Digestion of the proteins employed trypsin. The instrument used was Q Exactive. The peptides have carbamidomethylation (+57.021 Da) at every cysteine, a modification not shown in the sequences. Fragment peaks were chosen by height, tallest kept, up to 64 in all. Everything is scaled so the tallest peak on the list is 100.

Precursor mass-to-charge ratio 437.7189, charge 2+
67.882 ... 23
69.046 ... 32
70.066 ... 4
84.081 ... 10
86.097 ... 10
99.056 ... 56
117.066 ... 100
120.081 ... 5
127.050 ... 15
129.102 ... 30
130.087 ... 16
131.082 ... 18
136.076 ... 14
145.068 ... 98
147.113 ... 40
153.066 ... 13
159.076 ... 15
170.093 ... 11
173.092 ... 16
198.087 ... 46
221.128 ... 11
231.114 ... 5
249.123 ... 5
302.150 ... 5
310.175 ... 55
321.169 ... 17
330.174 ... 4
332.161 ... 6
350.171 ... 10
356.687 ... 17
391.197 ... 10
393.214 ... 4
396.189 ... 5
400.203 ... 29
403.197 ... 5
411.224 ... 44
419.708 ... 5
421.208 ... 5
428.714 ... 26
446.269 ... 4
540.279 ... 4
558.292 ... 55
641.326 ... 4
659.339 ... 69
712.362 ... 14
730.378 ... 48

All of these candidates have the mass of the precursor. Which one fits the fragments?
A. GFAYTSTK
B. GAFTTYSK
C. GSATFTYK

Choose C, GSATFTYK. Per candidate, the matched b and y ions number 1 for A, 1 for B and 7 for C.

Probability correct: 0.99
Peak labels: 84.081: imm(K-NH3), 117.066: a_2, 120.081: imm(F), 127.050: b_2-H2O, 129.102: y_1-H2O, 130.087: y_1-NH3, 131.082: int(SA-CO), 136.076: imm(Y), 147.113: y_1, 159.076: int(SA), 173.092: int(AT), 198.087: b_3-H2O, 221.128: int(TF-CO), 231.114: int(TF-H2O), 249.123: int(TF), 310.175: y_2, 321.169: y_5-H2O 2+, 330.174: y_5 2+, 332.161: int(TFT-H2O), 350.171: int(TFT), 356.687: y_6-H2O 2+, 393.214: y_3-H2O, 400.203: y_7-H2O 2+, 411.224: y_3, 421.208: int(ATFT), 428.714: parent-H2O 2+, 540.279: y_4-H2O, 558.292: y_4, 641.326: y_5-H2O, 659.339: y_5, 712.362: y_6-H2O, 730.378: y_6